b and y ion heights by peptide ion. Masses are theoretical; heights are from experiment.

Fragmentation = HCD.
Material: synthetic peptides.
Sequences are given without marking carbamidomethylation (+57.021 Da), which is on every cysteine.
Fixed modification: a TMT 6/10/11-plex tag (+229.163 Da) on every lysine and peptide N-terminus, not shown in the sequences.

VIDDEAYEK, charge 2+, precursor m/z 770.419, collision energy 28
```
557.350 / 100 = b3
329.239 / 95 = b1
672.377 / 79 = b4
376.276 / 66 = y1
868.461 / 65 = y5
983.488 / 64 = y6
442.323 / 44 = b2
1211.599 / 42 = y8
801.419 / 38 = b5
739.419 / 36 = y4
1098.515 / 34 = y7
668.382 / 31 = y3
505.318 / 29 = y2
872.456 / 23 = b6
1164.562 / 21 = b8
1035.520 / 13 = b7
```

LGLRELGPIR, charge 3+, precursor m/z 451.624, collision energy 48
```
175.119 / 100 = y1
400.276 / 81 = b2
442.277 / 48 = y4
484.808 / 44 = b7²⁺
343.254 / 33 = b1
399.755 / 29 = b5²⁺
513.360 / 28 = b3
555.361 / 28 = y5
335.234 / 22 = b4²⁺
385.256 / 16 = y3
684.404 / 13 = y6
456.297 / 12 = b6²⁺
288.203 / 9 = y2
193.132 / 5 = y3²⁺
505.809 / 4 = y9²⁺
533.335 / 3 = b8²⁺
968.609 / 3 = b7
477.298 / 2 = y8²⁺
420.756 / 1 = y7²⁺
```

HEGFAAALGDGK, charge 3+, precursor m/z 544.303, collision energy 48
```
277.150 / 100 = b3²⁺
350.684 / 99 = b4²⁺
433.297 / 79 = y2
553.293 / 71 = b3
386.203 / 68 = b5²⁺
367.229 / 49 = b1
605.346 / 44 = y4
700.362 / 43 = b4
771.399 / 24 = b5
496.272 / 23 = b2
248.639 / 22 = b2²⁺
548.324 / 15 = y3
376.276 / 14 = y1
842.436 / 12 = b6
184.118 / 7 = b1²⁺
421.722 / 7 = b6²⁺
718.430 / 6 = y5
789.467 / 2 = y6
913.473 / 2 = b7
```

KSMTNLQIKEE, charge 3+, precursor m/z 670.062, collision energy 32
```
510.799 / 100 = b5²⁺
631.371 / 100 = b7²⁺
567.341 / 64 = b6²⁺
634.361 / 55 = y3
747.445 / 55 = y4
453.778 / 27 = b4²⁺
875.504 / 27 = y5
337.734 / 18 = b2²⁺
403.254 / 18 = b3²⁺
687.913 / 18 = b8²⁺
294.218 / 9 = b1²⁺
988.588 / 9 = y6
1020.591 / 9 = b5
1203.678 / 9 = y8
```